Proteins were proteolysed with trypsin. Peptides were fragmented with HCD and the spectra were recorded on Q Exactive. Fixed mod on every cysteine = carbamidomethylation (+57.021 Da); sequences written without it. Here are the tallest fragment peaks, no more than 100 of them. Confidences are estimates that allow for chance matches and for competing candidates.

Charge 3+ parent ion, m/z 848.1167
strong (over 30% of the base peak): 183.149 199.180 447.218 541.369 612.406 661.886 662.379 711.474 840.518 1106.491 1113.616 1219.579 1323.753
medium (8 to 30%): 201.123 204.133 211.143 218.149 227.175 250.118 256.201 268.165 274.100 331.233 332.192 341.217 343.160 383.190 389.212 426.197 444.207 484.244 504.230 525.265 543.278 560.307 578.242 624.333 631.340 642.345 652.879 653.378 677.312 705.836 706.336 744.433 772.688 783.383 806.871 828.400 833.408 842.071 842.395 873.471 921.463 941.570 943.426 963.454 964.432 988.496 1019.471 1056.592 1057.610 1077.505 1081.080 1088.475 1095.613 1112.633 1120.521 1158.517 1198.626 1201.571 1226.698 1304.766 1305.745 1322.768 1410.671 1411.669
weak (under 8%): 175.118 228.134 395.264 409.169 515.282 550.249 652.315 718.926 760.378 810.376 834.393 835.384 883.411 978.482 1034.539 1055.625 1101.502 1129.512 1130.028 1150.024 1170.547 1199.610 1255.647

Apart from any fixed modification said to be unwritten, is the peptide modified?
Yes, this peptide carries deamidation on N16.

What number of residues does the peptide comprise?
25 amino acid residues.

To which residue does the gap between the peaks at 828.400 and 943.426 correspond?
The step is 115.026; aspartate (D) has residue mass 115.027 and matches it.

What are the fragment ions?
183.149 → LP-CO internal
199.180 → II-CO internal
201.123 → b2
211.143 → LP internal
218.149 → y2
227.175 → II internal
228.134 → LGG internal
268.165 → PLG internal
331.233 → y3
343.160 → GGEV internal
383.190 → PLGN(deam) internal
395.264 → APII internal
426.197 → b5-H2O
444.207 → b5
515.282 → a6
525.265 → b6-H2O
541.369 → y5
543.278 → b6
612.406 → y6
624.333 → b7-H2O
642.345 → b7
653.378 → y13-H2O++
662.379 → y13++
711.474 → y7
718.926 → y14++
828.400 → b9
840.518 → y8
941.570 → y9
943.426 → b10
1056.592 → y10
1088.475 → b11-H2O
1095.613 → y11-H2O
1106.491 → b11
1113.616 → y11
1201.571 → b12-H2O
1219.579 → b12
1226.698 → y12
1305.745 → y13-H2O
1323.753 → y13

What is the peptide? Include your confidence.
  SLGGEVVGEDYLPLGN(deam)TEVAPIIAK (high, 99%)

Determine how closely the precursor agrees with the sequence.
Theory gives m/z 848.1144; the error is then +2.7 ppm.

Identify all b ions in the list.
b2, b5, b6, b7, b9, b10, b11 and b12.